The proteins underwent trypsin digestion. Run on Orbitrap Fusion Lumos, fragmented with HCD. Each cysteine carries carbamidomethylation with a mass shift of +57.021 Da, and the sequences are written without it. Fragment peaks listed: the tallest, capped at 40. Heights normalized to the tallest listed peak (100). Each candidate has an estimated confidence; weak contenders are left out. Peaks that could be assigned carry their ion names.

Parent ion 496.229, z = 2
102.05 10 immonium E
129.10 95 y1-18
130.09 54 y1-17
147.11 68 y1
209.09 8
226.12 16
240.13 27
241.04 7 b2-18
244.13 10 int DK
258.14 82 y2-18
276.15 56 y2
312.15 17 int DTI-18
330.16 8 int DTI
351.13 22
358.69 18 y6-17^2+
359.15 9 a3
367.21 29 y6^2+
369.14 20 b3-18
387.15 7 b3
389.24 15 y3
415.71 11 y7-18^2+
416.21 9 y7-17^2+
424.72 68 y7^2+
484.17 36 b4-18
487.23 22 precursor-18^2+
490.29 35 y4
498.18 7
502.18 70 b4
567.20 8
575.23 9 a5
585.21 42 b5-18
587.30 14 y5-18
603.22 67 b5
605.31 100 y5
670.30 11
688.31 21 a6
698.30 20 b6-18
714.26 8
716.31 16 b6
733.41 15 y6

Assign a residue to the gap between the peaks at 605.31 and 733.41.
The distance between the peaks is 128.10, which fits the residue mass of lysine (K), 128.09.

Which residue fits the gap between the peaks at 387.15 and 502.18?
The peaks are 115.03 apart, matching aspartate (D) with residue mass 115.03.

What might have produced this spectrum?
[+27.9949]-DDKDTIEK
Confidence: 0.90
Alternatives: none in contention

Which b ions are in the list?
b3, b4, b5 and b6.

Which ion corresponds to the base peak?
The signal at m/z 605.31 corresponds to y5, namely the last 5 residues (DTIEK), charge 1+.